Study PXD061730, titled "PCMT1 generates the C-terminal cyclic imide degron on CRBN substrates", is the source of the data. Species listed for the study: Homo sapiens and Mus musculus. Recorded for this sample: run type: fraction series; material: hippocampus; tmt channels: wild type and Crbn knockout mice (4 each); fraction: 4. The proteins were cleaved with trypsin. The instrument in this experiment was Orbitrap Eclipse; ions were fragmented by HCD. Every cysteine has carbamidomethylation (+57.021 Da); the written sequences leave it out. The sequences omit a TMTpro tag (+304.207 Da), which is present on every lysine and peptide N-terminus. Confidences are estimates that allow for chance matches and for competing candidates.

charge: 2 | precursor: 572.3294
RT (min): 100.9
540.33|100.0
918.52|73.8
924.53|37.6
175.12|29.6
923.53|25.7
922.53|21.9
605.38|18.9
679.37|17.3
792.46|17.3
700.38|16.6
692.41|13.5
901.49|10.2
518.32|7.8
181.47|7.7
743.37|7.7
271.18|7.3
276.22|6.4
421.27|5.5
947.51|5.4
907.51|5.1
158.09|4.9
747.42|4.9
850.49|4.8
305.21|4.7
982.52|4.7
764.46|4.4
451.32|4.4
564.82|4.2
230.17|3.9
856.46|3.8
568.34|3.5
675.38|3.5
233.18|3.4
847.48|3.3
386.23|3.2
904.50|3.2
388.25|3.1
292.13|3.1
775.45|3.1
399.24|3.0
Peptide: M(ox)SFGLLR
Estimated confidence: 99%
Competing matches: n/a
Mods: oxidation on M1
Formula: C45[13C]7H87N11[15N]2O13S
Theoretical neutral mass: 1142.6443 Da
Precursor mass error: -0.0 ppm
Bonds covered: 5 of 6
Stretches of unproven order: F3-G4
Ion assignments: y1-NH3 158.09; y1 175.12; y2-NH3 271.18; intact tag 305.21; precursor-CH4SO^2+ 540.33; y5 605.38; y6-NH3 675.38; b4-CH4SO 679.37; y6 692.41; b4 743.37; b5-CH4SO 792.46; b5 856.46